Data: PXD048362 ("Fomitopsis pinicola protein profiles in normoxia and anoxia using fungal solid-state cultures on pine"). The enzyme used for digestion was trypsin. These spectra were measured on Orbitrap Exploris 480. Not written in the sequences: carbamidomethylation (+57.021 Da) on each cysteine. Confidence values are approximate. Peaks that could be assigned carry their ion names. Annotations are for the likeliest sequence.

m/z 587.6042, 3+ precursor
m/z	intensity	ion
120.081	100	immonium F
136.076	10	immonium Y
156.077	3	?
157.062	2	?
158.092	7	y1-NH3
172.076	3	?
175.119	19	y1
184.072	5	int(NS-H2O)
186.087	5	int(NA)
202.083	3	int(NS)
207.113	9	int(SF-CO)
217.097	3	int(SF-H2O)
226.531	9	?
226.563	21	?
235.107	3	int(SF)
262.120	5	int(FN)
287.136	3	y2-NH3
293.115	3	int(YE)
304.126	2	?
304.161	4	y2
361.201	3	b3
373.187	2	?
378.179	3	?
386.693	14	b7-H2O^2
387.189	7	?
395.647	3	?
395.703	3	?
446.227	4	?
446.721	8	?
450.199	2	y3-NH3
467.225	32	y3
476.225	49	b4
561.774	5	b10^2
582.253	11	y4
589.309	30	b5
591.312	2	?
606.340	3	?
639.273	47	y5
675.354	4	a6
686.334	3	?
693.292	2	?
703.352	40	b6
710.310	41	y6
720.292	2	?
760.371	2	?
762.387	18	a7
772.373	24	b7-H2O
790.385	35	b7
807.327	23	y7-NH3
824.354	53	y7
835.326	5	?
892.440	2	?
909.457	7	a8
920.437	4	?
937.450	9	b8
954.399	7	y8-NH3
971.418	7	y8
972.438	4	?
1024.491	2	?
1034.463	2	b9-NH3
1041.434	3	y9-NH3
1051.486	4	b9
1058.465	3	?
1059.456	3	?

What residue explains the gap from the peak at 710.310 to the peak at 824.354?
The observed gap, 114.044, agrees with the residue mass of asparagine (N), 114.043.

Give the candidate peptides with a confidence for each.
RGFDLNSFNAGDYER (0.99)

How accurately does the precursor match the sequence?
With a calculated m/z of 587.6044, the error comes to -0.4 ppm.

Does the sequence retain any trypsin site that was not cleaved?
1 missed: after R1.

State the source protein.
Alpha-1,4 glucan phosphorylase (DAEQUDRAFT_717076, A0A165M194, Daedalea quercina), residues 285 to 299 (shared; other genes: 1).

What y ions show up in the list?
y1, y2, y3, y4, y5, y6, y7 and y8.